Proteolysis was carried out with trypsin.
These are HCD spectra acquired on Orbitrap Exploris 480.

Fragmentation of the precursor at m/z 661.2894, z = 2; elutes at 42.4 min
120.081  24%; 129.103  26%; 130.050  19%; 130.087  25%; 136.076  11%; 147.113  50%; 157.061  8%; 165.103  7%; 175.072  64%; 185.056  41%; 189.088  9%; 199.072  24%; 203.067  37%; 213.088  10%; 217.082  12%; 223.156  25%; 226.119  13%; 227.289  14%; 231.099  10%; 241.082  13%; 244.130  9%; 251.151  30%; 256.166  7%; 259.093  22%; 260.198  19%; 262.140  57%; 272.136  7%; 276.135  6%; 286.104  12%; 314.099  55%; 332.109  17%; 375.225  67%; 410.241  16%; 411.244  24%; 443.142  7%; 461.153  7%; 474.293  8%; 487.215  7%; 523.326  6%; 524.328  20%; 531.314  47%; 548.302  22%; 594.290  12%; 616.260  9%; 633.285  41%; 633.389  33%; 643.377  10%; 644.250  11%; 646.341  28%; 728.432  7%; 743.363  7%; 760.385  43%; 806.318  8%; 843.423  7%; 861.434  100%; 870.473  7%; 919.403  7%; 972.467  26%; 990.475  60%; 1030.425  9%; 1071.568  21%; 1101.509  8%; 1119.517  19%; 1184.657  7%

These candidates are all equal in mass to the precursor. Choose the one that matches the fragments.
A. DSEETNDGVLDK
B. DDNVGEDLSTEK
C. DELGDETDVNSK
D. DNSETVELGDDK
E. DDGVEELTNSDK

A fits best. The b and y ions that match come to 13 for A, 1 for B, 1 for C, 2 for D and 2 for E.

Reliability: 0.99
Assignments:
m/z 129.10: y1-H2O
m/z 130.09: y1-NH3
m/z 147.11: y1
m/z 175.07: a2
m/z 185.06: b2-H2O
m/z 189.09: internal SE-CO
m/z 199.07: internal SE-H2O
m/z 203.07: b2
m/z 213.09: internal ET-H2O
m/z 217.08: internal SE
m/z 231.10: internal ET
m/z 241.08: internal EE-H2O
m/z 244.13: y2-H2O
m/z 259.09: internal EE
m/z 262.14: y2
m/z 314.10: b3-H2O
m/z 332.11: b3
m/z 375.23: y3
m/z 443.14: b4-H2O
m/z 461.15: b4
m/z 474.29: y4
m/z 531.31: y5
m/z 646.34: y6
m/z 743.36: y7-NH3
m/z 760.39: y7
m/z 843.42: y8-H2O
m/z 861.43: y8
m/z 972.47: y9-H2O
m/z 990.48: y9
m/z 1101.51: y10-H2O
m/z 1119.52: y10